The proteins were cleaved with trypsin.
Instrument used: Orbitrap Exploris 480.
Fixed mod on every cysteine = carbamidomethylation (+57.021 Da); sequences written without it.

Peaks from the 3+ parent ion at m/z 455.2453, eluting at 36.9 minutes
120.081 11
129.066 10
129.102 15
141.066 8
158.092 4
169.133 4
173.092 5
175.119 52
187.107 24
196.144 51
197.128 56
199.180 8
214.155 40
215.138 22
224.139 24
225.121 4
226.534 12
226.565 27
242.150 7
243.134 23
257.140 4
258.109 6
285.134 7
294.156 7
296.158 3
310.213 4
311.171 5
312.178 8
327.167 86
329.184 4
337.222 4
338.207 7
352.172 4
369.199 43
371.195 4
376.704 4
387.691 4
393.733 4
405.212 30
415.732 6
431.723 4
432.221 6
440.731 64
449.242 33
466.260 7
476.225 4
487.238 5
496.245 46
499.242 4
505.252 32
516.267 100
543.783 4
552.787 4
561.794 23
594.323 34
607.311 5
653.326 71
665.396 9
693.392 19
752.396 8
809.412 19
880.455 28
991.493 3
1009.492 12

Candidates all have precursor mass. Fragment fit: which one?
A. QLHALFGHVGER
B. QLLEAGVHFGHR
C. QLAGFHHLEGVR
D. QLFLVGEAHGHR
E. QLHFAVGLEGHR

The peptide is QLLEAGVHFGHR (B).

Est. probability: 99%
Labelled peaks: y4 (516.267) | y5++ (327.167) | y5 (653.326) | y8++ (440.731) | y1 (175.119) | y9-H2O++ (496.245) | y3 (369.199) | a2 (214.155) | b6-H2O (594.323) | p-H2O+++ (449.242) | y9++ (505.252) | y7++ (405.212) | y8 (880.455) | b2-H2O (224.139) | LE internal (243.134) | y10++ (561.794) | LE-CO internal (215.138) | b7-H2O (693.392) | y7 (809.412) | y9 (1009.492) | imm F (120.081) | AG internal (129.066) | y6 (752.396) | y2 (312.178) | b2 (242.150) | GVH internal (294.156) | HF internal (285.134) | b3-NH3 (338.207) | b8-H2O++ (415.732) | EAG internal (258.109) | y8-NH3++ (432.221) | y1-NH3 (158.092) | y3-NH3 (352.172) | y6++ (376.704) | HF-CO internal (257.140) | b3-H2O (337.222) | LEAG internal (371.195) | y4-NH3 (499.242) | b2-NH3 (225.121) | y10-H2O++ (552.787) | y9-H2O (991.493)